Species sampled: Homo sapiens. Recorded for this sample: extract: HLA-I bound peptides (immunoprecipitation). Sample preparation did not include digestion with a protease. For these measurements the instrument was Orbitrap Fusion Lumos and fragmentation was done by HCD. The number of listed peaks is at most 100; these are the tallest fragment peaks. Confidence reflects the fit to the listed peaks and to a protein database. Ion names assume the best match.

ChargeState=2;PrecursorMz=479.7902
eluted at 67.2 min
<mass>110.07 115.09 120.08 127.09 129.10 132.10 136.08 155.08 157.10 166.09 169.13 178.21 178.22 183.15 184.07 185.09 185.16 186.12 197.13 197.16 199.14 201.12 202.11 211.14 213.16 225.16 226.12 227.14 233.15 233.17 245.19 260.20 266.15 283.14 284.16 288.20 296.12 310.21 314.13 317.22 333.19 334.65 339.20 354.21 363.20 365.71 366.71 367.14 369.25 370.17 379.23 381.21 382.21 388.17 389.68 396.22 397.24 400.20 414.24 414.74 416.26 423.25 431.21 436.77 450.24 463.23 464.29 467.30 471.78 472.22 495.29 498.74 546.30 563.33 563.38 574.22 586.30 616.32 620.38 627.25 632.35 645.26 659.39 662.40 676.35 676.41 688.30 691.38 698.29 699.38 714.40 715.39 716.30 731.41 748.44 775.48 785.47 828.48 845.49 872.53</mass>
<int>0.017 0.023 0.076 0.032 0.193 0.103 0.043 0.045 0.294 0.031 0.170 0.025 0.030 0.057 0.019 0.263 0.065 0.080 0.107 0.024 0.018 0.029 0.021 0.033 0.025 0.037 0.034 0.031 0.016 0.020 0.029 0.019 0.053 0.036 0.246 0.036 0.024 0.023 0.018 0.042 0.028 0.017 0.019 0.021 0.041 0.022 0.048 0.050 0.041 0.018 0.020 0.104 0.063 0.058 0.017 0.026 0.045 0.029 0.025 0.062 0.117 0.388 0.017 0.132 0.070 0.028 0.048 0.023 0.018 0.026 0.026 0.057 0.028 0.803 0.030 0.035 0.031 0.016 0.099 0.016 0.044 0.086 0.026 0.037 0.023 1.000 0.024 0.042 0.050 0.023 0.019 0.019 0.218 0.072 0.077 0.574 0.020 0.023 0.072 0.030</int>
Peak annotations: y8++ = 423.25 | y1 = 132.10 | y6 = 620.38 | y7 = 748.44 | imm. F = 120.08 | y8 = 845.49 | y7-NH3 = 731.41 | y8-NH3++ = 414.74 | a2 = 183.15 | y4 = 464.29 | y3 = 317.22 | b2 = 211.14 | b5 = 495.29 | b4 = 396.22 | b8++ = 414.24 | b7 = 699.38 | a5 = 467.30 | b3 = 339.20 | y2 = 260.20
Peptide call: LPQGVFGKL [99%]
Mods: none | Error: +1.1 ppm | Intensity explained: 17% | Bonds covered: 8 of 8 | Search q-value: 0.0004 | Taxon: Homo sapiens | Observed mass: 957.566 Da